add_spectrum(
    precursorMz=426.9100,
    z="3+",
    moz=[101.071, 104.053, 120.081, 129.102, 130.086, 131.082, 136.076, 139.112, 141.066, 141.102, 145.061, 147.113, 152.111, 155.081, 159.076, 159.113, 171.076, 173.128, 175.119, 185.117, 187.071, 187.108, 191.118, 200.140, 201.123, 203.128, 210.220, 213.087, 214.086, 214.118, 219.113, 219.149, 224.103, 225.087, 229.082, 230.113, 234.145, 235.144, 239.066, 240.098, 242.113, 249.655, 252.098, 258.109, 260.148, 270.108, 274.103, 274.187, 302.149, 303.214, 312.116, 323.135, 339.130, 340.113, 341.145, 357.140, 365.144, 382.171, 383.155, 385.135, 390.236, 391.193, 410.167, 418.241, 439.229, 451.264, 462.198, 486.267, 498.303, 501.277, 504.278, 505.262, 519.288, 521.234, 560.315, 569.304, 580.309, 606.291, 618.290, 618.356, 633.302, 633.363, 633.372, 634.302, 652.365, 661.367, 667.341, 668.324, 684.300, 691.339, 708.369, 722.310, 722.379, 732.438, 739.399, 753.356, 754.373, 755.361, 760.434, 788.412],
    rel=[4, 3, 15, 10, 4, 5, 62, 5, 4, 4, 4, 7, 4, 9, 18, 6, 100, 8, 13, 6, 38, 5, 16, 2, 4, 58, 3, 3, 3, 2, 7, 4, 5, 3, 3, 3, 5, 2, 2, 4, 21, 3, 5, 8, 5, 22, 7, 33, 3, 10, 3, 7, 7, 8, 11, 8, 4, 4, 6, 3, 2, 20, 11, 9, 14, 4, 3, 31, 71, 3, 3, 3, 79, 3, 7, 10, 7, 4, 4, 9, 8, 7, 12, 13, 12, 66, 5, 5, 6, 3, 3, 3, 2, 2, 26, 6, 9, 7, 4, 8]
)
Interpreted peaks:
147.113	y1
303.214	y2
152.111	y2(2+)
418.241	y3
519.288	y4
260.148	y4(2+)
618.356	y5
498.303	b4
249.655	b4(2+)
661.367	b5
760.434	b6
129.102	y1-18
130.086	y1-17
501.277	y4-18
633.372	a5
732.438	a6
136.076	Y immonium
Rank 1: IRLDYVTDRK
Match confidence: 99%
Mods: none; Chemical formula: C56H95N17O17; Monoisotopic mass: 1277.7092 Da; Precursor error: -0.8 ppm; Intensity explained: 31%; Bond coverage: 6 of 9; Taxon: Nitrososphaera viennensis; Measured neutral mass: 1277.708 Da

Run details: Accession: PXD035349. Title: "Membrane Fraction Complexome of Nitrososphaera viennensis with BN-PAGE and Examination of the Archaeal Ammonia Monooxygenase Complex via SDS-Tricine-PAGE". The biological material was derived from Nitrososphaera viennensis EN76. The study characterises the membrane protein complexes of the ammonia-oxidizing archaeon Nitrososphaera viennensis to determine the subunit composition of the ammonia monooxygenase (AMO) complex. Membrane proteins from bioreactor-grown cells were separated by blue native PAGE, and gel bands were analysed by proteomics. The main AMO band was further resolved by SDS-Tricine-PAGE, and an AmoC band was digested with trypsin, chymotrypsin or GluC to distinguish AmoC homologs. Experimental condition: strain: EN76; material: membrane fraction; medium: freshwater medium with ammonium chloride and pyruvate; setting: continuous bioreactor culture; extract: n-dodecyl-beta-D-maltoside solubilised membrane proteins, gel bands. Digestion protease: trypsin. Measurements were performed with Q Exactive HF as the instrument. Peaks come from MaxQuant's processed lists, in which most multiply charged fragments are given as 1+.